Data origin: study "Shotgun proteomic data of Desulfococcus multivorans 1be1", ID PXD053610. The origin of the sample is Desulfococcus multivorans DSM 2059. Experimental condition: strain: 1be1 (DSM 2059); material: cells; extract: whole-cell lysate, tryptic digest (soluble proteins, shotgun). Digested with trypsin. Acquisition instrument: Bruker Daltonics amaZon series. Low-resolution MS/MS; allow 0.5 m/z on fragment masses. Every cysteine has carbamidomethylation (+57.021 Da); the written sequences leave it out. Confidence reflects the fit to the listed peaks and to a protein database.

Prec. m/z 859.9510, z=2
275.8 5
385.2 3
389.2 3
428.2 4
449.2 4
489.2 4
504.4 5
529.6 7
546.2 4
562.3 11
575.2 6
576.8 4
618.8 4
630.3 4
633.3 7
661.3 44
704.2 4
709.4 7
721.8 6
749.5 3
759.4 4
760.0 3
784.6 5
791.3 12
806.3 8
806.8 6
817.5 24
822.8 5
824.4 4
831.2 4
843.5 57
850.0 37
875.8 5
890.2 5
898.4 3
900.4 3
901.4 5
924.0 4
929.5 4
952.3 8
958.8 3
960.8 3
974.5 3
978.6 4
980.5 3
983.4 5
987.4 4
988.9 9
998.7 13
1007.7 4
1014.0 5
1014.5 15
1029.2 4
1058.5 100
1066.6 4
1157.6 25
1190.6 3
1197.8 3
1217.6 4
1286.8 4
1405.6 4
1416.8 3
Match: YLDGIVPGISEAAEER
Reliability: 0.99
Modified residues: none; Elemental formula: C75H119N19O27; Monoisotopic mass: 1717.8523 Da; Error: +20.4 ppm; Backbone bonds with an ion: 9 of 15; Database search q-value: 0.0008; Protein: Methionine--tRNA ligase (metG, S7TE52); Protein's organism: Desulfococcus multivorans; Measured neutral mass: 1717.887 Da; Residues whose order the peaks leave open: Y1-L2, D3-G4, P7-I9, E14-R16
Fragment ions: b4 = 449.2, y4 = 504.4, b5 = 562.3, y5 = 575.2, a6 = 633.3, b6 = 661.3, y6 = 704.2, y14^2 = 721.8, y7 = 791.3, y10 = 1058.5, y11 = 1157.6, b13 = 1286.8